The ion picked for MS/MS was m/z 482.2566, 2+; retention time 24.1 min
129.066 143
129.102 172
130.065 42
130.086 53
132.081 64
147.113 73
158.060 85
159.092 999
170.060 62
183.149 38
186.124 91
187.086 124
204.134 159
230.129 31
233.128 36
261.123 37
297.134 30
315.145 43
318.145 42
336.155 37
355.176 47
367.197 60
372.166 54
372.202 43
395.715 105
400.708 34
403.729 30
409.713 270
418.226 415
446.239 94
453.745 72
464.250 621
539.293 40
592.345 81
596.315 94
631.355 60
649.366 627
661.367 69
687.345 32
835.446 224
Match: GAWGKPYGK (prob. 0.99)
Modified residues: none
Monoisotopic mass: 962.4974 Da
Share of listed intensity explained: 82%
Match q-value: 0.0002
From protein: 60s ribosomal protein l10 (A0A0F7SYR7)
Residues: 117-125
Observed mass: 962.499 Da
Residues whose order the peaks leave open: none
Matched peaks:
129.066 143 b2
129.102 172 y1-H2O
130.065 42 none
130.086 53 y1-NH3
132.081 64 none
147.113 73 y1
158.060 85 none
159.092 999 Imm-W
170.060 62 none
183.149 38 none
186.124 91 y2-H2O
187.086 124 none
204.134 159 y2
230.129 31 none
233.128 36 internal PY-CO
261.123 37 internal PY
297.134 30 b3-H2O
315.145 43 b3
318.145 42 internal PYG
336.155 37 none
355.176 47 none
367.197 60 y3
372.166 54 b4
372.202 43 internal WGK
395.715 105 none
400.708 34 none
403.729 30 none
409.713 270 y7-NH3++
418.226 415 y7++
446.239 94 y4-H2O
453.745 72 y8++
464.250 621 y4
539.293 40 none
592.345 81 y5
596.315 94 none
631.355 60 none
649.366 627 y6
661.367 69 none
687.345 32 none
835.446 224 y7

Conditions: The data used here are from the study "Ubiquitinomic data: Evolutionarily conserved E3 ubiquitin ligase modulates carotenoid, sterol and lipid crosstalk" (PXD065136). The sample comes from Phaffia rhodozyma. Experimental condition: strain: CBS 6938; genotype: wild type; material: cells; time: 12 h culture; extract: K-ε-GG ubiquitin remnant peptide enrichment. Protease used: trypsin. Fragment spectra were generated by HCD and measured on Q Exactive HF-X.